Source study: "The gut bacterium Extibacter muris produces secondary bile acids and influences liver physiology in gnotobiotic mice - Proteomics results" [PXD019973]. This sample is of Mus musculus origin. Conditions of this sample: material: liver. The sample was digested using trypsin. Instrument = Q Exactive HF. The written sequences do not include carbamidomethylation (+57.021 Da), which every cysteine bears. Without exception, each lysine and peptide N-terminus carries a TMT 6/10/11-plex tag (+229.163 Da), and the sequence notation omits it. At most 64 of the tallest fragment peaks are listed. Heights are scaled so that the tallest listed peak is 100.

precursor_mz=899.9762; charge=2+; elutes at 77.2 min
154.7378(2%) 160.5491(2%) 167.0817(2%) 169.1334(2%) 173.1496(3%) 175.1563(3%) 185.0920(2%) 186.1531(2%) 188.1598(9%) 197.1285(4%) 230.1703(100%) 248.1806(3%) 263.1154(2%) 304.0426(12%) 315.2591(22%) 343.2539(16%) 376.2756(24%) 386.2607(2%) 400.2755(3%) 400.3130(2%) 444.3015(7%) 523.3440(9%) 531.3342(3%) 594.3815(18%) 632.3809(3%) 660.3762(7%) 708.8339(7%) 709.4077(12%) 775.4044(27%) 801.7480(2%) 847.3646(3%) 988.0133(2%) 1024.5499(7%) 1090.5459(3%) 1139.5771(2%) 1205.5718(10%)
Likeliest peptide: LTSEDLSDDAFK
How sure: 0.99
Mods: only the fixed ones | Chemical formula: C73[13C]8H129N15[15N]2O28 | Calculated mass: 1797.9402 Da | Error: -1.3 ppm | Explained intensity: 79% | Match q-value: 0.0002 | Protein match: Dimethylglycine dehydrogenase, mitochondrial (Dmgdh, Q9DBT9) | Organism: Mus musculus | Observed mass: 1797.938 Da | Order taken from the database: L6-D8
Identified fragments:
y1 376.2756
y2 523.3440
y3 594.3815
y4 709.4077
y7 1024.5499
y8 1139.5771
b1 343.2539
b2 444.3015
b3 531.3342
b4 660.3762
b5 775.4044
b8 1090.5459
b9 1205.5718
a1 315.2591
a4 632.3809
whole tag 230.1703